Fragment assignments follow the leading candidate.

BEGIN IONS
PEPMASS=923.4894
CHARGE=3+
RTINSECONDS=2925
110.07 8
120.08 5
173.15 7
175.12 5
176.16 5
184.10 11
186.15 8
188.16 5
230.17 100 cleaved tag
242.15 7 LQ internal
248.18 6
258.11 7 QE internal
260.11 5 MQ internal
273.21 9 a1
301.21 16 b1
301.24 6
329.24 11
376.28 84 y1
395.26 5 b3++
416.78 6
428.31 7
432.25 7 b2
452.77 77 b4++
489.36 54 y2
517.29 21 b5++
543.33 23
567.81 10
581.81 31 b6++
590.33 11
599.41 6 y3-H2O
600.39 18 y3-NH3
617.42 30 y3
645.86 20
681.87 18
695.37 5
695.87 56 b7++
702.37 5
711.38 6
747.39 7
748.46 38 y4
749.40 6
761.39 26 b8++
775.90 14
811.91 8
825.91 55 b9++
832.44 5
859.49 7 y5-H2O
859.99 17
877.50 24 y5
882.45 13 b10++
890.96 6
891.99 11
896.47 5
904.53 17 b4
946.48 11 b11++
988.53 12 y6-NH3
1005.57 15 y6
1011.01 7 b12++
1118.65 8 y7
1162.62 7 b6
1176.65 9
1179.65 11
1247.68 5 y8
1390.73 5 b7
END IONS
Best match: (+229.16)-AMK(+229.16)DEEK(+100.02)MELQEMQLK(+229.16)
Confidence: probable, 90%
Other candidates: none
Mods: a TMT 6/10/11-plex tag on the N-terminus, a TMT 6/10/11-plex tag on K3, succinylation on K7 and a TMT 6/10/11-plex tag on K16
Chemical formula: C110[13C]12H205N24[15N]3O38S3
Monoisotopic mass: 2767.4415 Da
Error: +1.8 ppm
Intensity explained: 73%
Bond coverage: 15 of 15
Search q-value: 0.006
Protein: Tropomyosin beta chain (Tpm2, P58774)
Residues: 134-149
Protein's organism: Mus musculus
Precursor neutral mass: 2767.446 Da

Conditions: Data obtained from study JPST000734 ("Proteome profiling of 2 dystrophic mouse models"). The biological source of the sample is Mus musculus. Conditions of this sample: strain: C57BL/6 background; material: tibialis anterior muscle; health: mixed: healthy and Duchenne muscular dystrophy models; time: 16 weeks of age; multiplexed genotypes: wild type, mdx, mdx52 (3 mice each); fraction: IEF fraction 32. Digestion enzyme: trypsin. The mass spectrometer used was Q Exactive, with HCD as the fragmentation method.